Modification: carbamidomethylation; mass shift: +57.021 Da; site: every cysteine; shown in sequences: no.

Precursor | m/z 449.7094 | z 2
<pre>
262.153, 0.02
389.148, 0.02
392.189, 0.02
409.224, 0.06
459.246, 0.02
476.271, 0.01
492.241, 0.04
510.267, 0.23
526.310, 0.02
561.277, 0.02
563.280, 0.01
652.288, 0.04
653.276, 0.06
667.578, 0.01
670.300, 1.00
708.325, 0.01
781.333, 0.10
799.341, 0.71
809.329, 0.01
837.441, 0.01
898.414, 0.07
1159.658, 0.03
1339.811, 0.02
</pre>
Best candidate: VECTFSR
Match confidence: 0.99
Elemental formula: C37H59N11O13S
Theoretical neutral mass: 897.4015 Da
Precursor mass error: +3.1 ppm
Explained intensity: 91%
Bond coverage: 5 of 6
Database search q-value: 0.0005
Protein: Chitin-binding type-4 domain-containing protein (L917_20801, W2JZS6)
Position in protein: 610-616
Species: Phytophthora nicotianae
Annotation:
670.300: y5+
799.341: y6+
510.267: y4+
781.333: y6-H2O+
898.414: precursor+
653.276: y5-NH3+
409.224: y3+
652.288: y5-H2O+
392.189: y3-NH3+
389.148: b3+
262.153: y2+

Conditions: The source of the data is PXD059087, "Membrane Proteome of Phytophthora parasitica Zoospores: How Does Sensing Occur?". This one is from Phytophthora nicotianae. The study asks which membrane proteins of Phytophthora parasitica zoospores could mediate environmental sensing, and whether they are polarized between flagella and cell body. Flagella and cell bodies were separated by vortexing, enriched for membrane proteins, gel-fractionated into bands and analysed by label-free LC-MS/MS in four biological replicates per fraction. For digestion, trypsin was used. For these measurements the instrument was timsTOF Pro.